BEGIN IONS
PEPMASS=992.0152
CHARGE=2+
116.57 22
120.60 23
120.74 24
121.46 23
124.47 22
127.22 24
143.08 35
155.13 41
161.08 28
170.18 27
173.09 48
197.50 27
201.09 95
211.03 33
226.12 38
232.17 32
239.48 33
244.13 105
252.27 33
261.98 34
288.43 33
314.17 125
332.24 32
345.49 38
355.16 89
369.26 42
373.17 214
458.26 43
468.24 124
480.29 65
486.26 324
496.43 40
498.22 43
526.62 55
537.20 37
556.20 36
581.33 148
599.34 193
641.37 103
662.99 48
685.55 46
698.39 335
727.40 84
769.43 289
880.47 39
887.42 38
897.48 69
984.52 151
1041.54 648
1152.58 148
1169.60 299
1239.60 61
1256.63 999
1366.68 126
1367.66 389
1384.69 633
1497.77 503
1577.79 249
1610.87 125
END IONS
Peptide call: TAAELLQSQGSQAGGSQTLK(+8) (0.99)
Chemical formula: C75[13C]6H139N23[15N]2O32
Explained intensity: 86%
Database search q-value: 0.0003
What each peak is:
155.13  y1+
369.26  y3+
641.37  y6+
698.39  y7+
769.43  y8+
897.48  y9+
984.52  y10+
1041.54  y11+
1169.60  y12+
1256.63  y13+
1384.69  y14+
1497.77  y15+
1610.87  y16+
173.09  b2+
244.13  b3+
373.17  b4+
486.26  b5+
599.34  b6+
727.40  b7+
480.29  y4-NH3+
880.47  y9-NH3+
1152.58  y12-NH3+
1239.60  y13-NH3+
1366.68  y14-H2O+
1367.66  y14-NH3+
226.12  b3-H2O+
355.16  b4-H2O+
468.24  b5-H2O+
581.33  b6-H2O+
458.26  a5+
143.08  AA internal
201.09  AE internal
314.17  AEL internal

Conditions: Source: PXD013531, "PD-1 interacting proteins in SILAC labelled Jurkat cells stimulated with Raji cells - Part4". The sample analysed here came from Homo sapiens. The sample: strain: Jurkat T cells with heavy-labelled Raji B cells; material: PD-1-OST affinity-purified complexes from cell lysate; extract: Strep-Tactin affinity purification. Peptides were produced with trypsin as the protease. The instrument used was Orbitrap Fusion Lumos. Note that fragments of known charge are reported as if singly charged.